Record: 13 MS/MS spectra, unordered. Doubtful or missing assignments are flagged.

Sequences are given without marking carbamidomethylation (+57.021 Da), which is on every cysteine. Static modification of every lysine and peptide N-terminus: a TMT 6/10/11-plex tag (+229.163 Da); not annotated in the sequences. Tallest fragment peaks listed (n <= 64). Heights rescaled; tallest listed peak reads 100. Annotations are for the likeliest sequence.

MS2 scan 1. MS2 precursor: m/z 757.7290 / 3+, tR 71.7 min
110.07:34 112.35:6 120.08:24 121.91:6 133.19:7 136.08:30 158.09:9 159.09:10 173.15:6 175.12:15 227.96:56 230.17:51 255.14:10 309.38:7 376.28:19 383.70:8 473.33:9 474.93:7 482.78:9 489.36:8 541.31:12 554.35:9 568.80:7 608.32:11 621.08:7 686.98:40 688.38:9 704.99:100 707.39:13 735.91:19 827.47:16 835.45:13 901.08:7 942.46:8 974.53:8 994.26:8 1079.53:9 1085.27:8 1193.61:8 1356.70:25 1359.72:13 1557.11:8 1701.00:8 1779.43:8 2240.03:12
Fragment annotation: -
Candidates: no reliable match

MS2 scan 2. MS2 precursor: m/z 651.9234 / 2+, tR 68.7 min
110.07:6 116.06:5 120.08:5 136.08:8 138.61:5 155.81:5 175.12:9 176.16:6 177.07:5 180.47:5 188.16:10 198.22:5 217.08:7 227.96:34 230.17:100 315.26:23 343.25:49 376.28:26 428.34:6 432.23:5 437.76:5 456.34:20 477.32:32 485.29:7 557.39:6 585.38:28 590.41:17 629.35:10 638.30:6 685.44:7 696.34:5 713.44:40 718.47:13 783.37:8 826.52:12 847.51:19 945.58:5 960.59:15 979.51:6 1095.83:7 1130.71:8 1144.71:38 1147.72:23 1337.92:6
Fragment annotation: 376.28 y1, 590.41 y3, 718.47 y4, 847.51 y5, 960.59 y6, 343.25 b1, 456.34 b2, 585.38 b3, 713.44 b4, 315.26 a1, 428.34 a2, 557.39 a3, 685.44 a4, 230.17 cleaved tag
Candidates:
1. LLEQTLK | 35%
2. LLEQLTK | 35%
The order of two neighbouring residues is in doubt.

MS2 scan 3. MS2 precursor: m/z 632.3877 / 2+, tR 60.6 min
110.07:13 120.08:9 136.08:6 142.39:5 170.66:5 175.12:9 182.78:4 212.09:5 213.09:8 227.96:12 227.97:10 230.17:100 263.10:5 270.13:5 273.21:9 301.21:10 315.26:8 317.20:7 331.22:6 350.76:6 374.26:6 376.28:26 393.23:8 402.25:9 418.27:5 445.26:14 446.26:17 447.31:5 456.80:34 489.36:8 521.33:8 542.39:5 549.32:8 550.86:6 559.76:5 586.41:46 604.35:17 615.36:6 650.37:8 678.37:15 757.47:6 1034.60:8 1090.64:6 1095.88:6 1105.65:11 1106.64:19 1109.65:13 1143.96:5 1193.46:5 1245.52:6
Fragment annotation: 376.28 y1, 489.36 y2, 586.41 y3, 301.21 b1, 402.25 b2, 549.32 b3, 678.37 b4, 273.21 a1, 374.26 a2, 521.33 a3, 650.37 a4, 120.08 Imm-F, 230.17 cleaved tag
Candidates:
1. ATFEPLK | 90%

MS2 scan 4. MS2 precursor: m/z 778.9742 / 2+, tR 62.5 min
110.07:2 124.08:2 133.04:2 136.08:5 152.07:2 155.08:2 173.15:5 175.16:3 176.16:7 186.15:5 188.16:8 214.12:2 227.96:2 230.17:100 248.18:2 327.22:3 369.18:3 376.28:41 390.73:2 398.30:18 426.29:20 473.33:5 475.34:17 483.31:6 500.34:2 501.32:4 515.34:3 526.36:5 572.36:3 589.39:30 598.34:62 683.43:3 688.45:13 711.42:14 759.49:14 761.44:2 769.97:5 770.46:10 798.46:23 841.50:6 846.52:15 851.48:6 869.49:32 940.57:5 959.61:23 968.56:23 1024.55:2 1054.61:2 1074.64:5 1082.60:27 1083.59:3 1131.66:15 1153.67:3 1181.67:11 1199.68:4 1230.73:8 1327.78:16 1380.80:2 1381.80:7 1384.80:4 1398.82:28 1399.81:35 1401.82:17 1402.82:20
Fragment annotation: 376.28 y1, 475.34 y2, 589.39 y3, 688.45 y4, 759.49 y5, 846.52 y6, 959.61 y7, 1074.64 y8, 1131.66 y9, 1230.73 y10, 327.22 b1, 426.29 b2, 483.31 b3, 598.34 b4, 711.42 b5, 798.46 b6, 869.49 b7, 968.56 b8, 1082.60 b9, 1181.67 b10, 572.36 y3-NH3, 851.48 b7-H2O, 398.30 a2, 683.43 a5, 841.50 a7, 940.57 a8, 1054.61 a9, 1153.67 a10, 769.97 p-H2O++, 770.46 p-NH3++, 214.12 VN internal, 230.17 cleaved tag
Candidates:
1. PVGDLSAVNVK | 90%

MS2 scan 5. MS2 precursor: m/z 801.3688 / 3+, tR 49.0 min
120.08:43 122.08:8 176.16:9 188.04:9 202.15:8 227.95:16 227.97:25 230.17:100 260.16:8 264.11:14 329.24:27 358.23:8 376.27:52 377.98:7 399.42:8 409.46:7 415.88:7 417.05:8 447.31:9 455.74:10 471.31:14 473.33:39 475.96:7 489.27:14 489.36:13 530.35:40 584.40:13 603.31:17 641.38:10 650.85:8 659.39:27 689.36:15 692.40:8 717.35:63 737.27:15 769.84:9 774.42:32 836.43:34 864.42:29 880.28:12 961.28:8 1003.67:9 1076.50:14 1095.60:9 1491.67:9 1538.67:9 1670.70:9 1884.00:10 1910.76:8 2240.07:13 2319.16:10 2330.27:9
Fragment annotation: -
Candidates: not identified

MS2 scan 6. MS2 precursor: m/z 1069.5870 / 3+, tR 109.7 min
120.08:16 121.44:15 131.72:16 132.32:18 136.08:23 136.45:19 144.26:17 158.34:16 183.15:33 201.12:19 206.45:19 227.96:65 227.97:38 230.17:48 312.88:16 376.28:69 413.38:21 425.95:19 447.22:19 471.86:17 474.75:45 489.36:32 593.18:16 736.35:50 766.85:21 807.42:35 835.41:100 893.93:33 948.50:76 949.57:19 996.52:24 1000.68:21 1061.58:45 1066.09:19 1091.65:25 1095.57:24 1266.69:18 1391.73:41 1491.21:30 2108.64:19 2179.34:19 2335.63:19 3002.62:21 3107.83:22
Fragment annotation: 376.28 y1, 489.36 y2, 996.52 y6, 1391.73 y10, 736.35 b5, 835.41 b6, 948.50 b7, 1061.58 b8, 807.42 a6, 136.08 Imm-Y, 230.17 cleaved tag
Candidates:
1. GDYNGVLLLDTILQAPIGQNDDYIK | 90%

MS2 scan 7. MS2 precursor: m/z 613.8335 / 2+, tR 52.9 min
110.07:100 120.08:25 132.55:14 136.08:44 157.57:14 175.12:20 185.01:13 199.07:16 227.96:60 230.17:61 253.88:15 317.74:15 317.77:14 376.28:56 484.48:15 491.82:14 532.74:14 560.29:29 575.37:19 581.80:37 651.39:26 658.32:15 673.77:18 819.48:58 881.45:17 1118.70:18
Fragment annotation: -
Candidates: unidentified

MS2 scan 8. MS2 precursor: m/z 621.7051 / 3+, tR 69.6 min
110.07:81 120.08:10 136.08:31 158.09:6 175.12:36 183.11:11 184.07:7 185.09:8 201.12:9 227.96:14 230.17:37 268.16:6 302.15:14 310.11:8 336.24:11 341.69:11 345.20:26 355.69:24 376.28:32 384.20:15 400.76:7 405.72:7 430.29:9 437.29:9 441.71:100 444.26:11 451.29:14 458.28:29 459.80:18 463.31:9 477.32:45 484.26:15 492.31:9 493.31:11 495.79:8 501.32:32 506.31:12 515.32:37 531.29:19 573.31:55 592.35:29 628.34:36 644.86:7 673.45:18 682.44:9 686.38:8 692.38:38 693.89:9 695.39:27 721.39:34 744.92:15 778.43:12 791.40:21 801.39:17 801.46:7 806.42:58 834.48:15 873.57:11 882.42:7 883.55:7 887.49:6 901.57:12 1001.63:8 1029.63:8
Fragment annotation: 376.28 y1, 592.35 y3, 345.20 b1, 458.28 b2, 573.31 b3, 430.29 a2, 230.17 cleaved tag
Candidates:
1. DLDLLKDSEK | 65%

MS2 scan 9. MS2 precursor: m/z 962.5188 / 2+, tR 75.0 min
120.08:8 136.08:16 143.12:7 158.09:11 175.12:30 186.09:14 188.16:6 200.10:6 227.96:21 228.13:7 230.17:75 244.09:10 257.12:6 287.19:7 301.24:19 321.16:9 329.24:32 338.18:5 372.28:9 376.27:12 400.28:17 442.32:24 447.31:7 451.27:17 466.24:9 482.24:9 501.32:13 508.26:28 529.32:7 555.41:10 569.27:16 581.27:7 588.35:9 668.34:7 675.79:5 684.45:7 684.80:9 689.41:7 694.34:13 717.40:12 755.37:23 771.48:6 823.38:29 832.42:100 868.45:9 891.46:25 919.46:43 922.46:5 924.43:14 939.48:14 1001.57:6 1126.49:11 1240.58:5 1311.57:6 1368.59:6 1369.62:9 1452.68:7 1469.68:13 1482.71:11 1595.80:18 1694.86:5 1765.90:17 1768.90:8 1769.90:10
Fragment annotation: -
Candidates: not identified

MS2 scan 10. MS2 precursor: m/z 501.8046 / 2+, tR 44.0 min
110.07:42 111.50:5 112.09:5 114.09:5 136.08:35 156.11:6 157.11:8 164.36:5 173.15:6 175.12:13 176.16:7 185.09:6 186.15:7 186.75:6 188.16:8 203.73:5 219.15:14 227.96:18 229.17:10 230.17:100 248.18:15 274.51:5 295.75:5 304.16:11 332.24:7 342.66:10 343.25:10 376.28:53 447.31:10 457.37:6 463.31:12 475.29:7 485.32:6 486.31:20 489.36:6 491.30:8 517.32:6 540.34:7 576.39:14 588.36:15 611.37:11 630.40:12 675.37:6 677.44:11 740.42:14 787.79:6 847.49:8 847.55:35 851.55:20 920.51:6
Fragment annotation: -
Candidates: none found

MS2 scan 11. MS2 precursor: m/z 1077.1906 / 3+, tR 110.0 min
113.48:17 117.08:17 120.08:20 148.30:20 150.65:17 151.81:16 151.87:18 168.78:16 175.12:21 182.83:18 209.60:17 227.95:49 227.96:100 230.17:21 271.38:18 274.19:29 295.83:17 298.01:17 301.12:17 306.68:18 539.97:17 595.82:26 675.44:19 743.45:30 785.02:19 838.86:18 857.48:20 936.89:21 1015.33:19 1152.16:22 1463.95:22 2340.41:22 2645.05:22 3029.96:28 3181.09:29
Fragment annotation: -
Candidates: unassigned

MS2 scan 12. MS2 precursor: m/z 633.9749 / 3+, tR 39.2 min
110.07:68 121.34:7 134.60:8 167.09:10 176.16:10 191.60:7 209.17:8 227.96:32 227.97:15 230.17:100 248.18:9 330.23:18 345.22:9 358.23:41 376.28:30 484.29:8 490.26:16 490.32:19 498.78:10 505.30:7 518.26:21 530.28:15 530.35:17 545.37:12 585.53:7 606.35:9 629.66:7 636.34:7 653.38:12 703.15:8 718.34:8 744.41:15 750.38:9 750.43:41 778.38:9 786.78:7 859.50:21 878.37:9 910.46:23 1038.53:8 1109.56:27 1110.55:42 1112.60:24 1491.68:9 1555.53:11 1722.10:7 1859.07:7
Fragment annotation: 376.28 y1, 530.35 y3, 530.28 b3, 718.34 b5, 878.37 b6, 110.07 Imm-H, 230.17 cleaved tag
Candidates:
1. GQDMGCHPEEPGK | 65%

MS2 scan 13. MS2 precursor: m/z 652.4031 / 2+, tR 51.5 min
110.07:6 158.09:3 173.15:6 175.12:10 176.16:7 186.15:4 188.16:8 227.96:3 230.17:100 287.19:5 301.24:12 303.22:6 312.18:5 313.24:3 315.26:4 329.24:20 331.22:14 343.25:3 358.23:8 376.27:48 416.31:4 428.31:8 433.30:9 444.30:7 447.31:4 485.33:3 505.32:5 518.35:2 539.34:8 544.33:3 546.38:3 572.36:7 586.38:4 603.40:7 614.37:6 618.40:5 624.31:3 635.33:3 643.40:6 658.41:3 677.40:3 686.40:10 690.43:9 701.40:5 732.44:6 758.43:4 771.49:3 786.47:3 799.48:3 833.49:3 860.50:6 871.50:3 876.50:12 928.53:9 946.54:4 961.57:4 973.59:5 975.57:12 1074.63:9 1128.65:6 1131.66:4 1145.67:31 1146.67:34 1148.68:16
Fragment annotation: 376.27 y1, 505.32 y2, 618.40 y3, 732.44 y4, 860.50 y5, 973.59 y6, 331.22 b1, 444.30 b2, 572.36 b3, 686.40 b4, 799.48 b5, 928.53 b6, 303.22 a1, 416.31 a2, 658.41 a4, 771.49 a5, 643.40 p-H2O++, 230.17 cleaved tag
Candidates:
1. TIQNLEK | 85%

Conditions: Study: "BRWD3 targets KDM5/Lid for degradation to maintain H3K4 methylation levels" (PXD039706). Source species: Drosophila melanogaster. Sample details: material: embryos; time: 18-24 h after egg laying; extract: anti-HA immunoprecipitation; mixed conditions: BRWD3-HA IP and Oregon-R control IP, 3 replicates each. Cleavage enzyme: trypsin. These are HCD spectra acquired on Orbitrap Fusion.